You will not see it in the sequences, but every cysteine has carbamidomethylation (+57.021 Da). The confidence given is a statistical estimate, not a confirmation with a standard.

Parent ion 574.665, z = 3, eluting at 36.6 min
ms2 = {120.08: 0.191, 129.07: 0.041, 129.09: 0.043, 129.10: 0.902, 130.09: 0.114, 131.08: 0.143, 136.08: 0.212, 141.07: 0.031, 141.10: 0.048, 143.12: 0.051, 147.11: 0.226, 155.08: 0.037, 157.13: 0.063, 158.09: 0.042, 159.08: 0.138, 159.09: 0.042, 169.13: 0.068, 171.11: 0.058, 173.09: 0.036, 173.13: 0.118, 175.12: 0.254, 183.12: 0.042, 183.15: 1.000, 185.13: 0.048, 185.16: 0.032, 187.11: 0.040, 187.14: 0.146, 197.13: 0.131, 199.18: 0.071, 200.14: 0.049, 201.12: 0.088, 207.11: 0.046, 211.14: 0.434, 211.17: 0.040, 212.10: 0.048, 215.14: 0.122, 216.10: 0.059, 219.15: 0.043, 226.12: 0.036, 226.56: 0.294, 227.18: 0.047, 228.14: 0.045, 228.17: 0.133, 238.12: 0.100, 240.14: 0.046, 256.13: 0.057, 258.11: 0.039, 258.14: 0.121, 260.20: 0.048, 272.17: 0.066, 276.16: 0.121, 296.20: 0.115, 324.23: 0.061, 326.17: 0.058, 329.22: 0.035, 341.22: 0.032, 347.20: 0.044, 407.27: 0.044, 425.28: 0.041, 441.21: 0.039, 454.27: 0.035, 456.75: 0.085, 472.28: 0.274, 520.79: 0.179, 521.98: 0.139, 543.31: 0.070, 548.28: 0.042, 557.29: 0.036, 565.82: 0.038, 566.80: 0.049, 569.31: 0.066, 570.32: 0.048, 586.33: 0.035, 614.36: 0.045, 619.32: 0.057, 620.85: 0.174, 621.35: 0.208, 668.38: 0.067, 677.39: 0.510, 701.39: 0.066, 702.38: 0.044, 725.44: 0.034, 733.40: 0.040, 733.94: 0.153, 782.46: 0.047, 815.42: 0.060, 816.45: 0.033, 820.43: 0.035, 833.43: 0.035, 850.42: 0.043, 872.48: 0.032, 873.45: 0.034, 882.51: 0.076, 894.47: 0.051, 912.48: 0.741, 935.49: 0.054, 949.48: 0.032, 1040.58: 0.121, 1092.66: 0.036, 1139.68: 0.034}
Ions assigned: 147.11: y1, 276.16: y2, 472.28: y4, 543.31: y5, 614.36: y6, 701.39: y7, 815.42: y8, 912.48: y9, 456.75: y9^2, 1040.58: y10, 520.79: y10^2, 570.32: y11^2, 620.85: y12^2, 677.39: y13^2, 733.94: y14^2, 782.46: y15^2, 521.98: y15^3, 159.08: b2, 256.13: b3, 129.10: y1-H2O, 130.09: y1-NH3, 258.14: y2-H2O, 454.27: y4-H2O, 894.47: y9-H2O, 668.38: y13-H2O^2, 141.07: b2-H2O, 238.12: b3-H2O, 131.08: a2, 228.14: a3, 240.14: int. AAP, 324.23: int. PII, 326.17: int. PVE, 425.28: int. TPII, 441.21: int. PNSAA, 621.35: y12^2 isotope
Likeliest peptide: GTPIITVKPNSAAPVEK
Reliability: almost certain
Mods: none
Elemental formula: C77H132N20O24
Explained intensity: 49%
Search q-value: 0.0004
Neutral mass: 1720.973 Da
Order not fixed by the main ion series: G1-T2, P14-V15

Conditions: Conditions of this sample: material: tomb wall material. Protease for the digest: trypsin. Instrument used: Orbitrap Exploris 480.